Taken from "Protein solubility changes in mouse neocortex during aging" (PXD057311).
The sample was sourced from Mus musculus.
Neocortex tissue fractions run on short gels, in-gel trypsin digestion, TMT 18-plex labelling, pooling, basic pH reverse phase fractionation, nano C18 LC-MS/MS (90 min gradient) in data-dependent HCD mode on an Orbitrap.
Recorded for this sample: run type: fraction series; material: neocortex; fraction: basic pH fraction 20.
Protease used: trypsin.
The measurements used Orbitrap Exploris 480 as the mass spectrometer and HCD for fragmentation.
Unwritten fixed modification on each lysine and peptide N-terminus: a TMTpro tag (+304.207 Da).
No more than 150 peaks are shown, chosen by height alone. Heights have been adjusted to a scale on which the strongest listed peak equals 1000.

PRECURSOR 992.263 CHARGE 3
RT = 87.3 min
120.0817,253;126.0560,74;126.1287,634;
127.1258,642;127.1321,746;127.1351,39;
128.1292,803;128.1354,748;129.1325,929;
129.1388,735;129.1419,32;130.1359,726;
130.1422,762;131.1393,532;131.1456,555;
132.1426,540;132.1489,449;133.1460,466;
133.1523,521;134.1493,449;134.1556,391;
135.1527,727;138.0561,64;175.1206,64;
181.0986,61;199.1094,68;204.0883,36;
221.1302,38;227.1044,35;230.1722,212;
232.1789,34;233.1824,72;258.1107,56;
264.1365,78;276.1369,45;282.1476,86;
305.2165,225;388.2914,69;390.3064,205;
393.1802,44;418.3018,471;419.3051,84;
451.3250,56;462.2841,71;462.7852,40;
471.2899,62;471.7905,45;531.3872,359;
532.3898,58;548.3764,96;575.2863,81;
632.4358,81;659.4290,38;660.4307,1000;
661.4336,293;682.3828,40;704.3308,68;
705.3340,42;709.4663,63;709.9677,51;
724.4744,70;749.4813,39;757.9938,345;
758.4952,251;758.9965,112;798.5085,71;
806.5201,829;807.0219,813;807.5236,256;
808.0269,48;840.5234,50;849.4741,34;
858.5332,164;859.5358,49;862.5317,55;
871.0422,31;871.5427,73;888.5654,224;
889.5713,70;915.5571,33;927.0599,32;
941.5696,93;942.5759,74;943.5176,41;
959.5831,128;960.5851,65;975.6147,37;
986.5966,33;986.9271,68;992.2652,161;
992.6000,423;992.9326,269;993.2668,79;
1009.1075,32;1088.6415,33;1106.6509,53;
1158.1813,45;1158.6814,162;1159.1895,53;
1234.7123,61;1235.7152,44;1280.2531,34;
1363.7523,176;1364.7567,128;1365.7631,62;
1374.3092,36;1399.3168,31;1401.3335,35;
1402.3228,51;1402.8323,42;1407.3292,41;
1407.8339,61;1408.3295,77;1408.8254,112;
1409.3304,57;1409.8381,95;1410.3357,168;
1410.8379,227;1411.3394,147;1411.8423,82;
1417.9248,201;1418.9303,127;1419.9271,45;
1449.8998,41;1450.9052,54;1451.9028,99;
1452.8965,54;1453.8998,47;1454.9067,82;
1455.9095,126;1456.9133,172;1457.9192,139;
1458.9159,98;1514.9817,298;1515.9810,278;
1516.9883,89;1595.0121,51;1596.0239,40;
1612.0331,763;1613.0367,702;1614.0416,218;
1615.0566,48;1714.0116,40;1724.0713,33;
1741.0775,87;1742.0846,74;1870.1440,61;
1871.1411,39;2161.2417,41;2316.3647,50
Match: ILEPTTFQEPPPKPSRPK [99%]
Modifications: only the fixed ones
Elemental formula: C119[13C]21H227N27[15N]6O36
Explained intensity: 85%
Bond coverage: 13 of 17
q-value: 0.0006
From protein: Protein-tyrosine kinase 2-beta (Ptk2b, Q9QVP9)
Residues: 704-721
Organism: Mus musculus
Precursor neutral mass: 2973.767 Da
Order taken from the database: P4-T5, P12-K13, P14-R16
Labelled peaks:
  120.0817 F immonium
  126.1287 tag reporter
  127.1258 tag reporter
  127.1321 tag reporter
  127.1351 tag reporter
  128.1292 tag reporter
  128.1354 tag reporter
  129.1325 tag reporter
  129.1388 tag reporter
  129.1419 tag reporter
  130.1359 tag reporter
  130.1422 tag reporter
  131.1393 tag reporter
  131.1456 tag reporter
  132.1426 tag reporter
  132.1489 tag reporter
  133.1460 tag reporter
  133.1523 tag reporter
  134.1493 tag reporter
  134.1556 tag reporter
  135.1527 tag reporter
  181.0986 internal-PT-18
  199.1094 internal-PT
  227.1044 internal-EP
  258.1107 internal-QE
  276.1369 internal-FQ
  305.2165 intact tag
  390.3064 a1
  418.3018 b1
  419.3051 b1 isotope
  451.3250 y1
  531.3872 b2
  532.3898 b2 isotope
  548.3764 y2
  575.2863 internal-PTTFQ
  632.4358 a3
  660.4307 b3
  661.4336 b3 isotope
  704.3308 internal-PTTFQE
  705.3340 internal-PTTFQE isotope
  709.4663 y7(2+)
  709.9677 y7(2+) isotope
  724.4744 internal-PPPK
  749.4813 y8-17(2+)
  757.9938 y8(2+)
  758.4952 y8(2+) isotope
  758.9965 y8(2+) 2nd isotope
  806.5201 y9(2+)
  807.0219 y9(2+) isotope
  807.5236 y9(2+) 2nd isotope
  808.0269 y9(2+) 3rd isotope
  840.5234 b5-18
  858.5332 b5
  859.5358 b5 isotope
  862.5317 y10-17(2+)
  871.0422 y10(2+)
  871.5427 y5-17
  888.5654 y5
  889.5713 y5 isotope
  941.5696 b6-18
  942.5759 b6-18 isotope
  959.5831 b6
  960.5851 b6 isotope
  986.5966 precursor-17(3+)
  986.9271 precursor-17(3+) isotope
  992.2652 precursor(3+)
  992.6000 precursor(3+) isotope
  992.9326 precursor(3+) 2nd isotope
  993.2668 precursor(3+) 3rd isotope
  1088.6415 b7-18
  1106.6509 b7
  1158.1813 y15(2+)
  1234.7123 b8
  1235.7152 b8 isotope
  1363.7523 b9
  1364.7567 b9 isotope
  1365.7631 b9 2nd isotope
  1417.9248 y7
  1418.9303 y7 isotope
  1419.9271 y7 2nd isotope
  1514.9817 y8
  1515.9810 y8 isotope
  1516.9883 y8 2nd isotope
  1595.0121 y9-17
  1596.0239 y9-17 isotope
  1612.0331 y9
  1613.0367 y9 isotope
  1614.0416 y9 2nd isotope
  1615.0566 y9 3rd isotope
  1741.0775 y10
  1742.0846 y10 isotope